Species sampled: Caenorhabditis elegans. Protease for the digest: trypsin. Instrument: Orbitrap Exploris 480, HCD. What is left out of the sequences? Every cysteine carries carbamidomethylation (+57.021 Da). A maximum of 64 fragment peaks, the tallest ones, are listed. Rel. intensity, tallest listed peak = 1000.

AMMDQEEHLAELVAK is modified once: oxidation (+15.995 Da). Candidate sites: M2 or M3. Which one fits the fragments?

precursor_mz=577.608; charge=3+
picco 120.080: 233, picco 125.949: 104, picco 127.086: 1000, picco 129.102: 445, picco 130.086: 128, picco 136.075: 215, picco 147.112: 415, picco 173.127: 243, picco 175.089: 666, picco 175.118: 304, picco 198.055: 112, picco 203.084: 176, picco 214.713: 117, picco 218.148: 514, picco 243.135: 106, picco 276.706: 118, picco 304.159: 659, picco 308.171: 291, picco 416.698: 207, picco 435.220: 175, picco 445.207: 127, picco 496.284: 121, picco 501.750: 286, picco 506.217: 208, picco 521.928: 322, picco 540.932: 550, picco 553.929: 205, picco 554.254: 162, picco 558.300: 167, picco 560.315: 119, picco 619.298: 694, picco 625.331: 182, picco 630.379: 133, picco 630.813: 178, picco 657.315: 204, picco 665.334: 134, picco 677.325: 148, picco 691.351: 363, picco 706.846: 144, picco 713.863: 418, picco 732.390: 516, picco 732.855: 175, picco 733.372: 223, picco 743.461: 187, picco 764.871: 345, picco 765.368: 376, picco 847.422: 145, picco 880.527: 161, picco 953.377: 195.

ion(s): b2 at 203.084 and y13++ at 764.871 | fits: M3 | does not fit: M2. Result: site M3, AMM[Oxidation]DQEEHLAELVAK.

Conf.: 0.99
Marked peaks:
129.102  y1-H2O
130.086  y1-NH3
147.112  y1
175.089  a2
203.084  b2
218.148  y2
496.284  y9-H2O++
553.929  y14+++
625.331  y11-NH3++
630.379  y6
691.351  y12++
743.461  y7
764.871  y13++
765.368  y13++ 13C
880.527  y8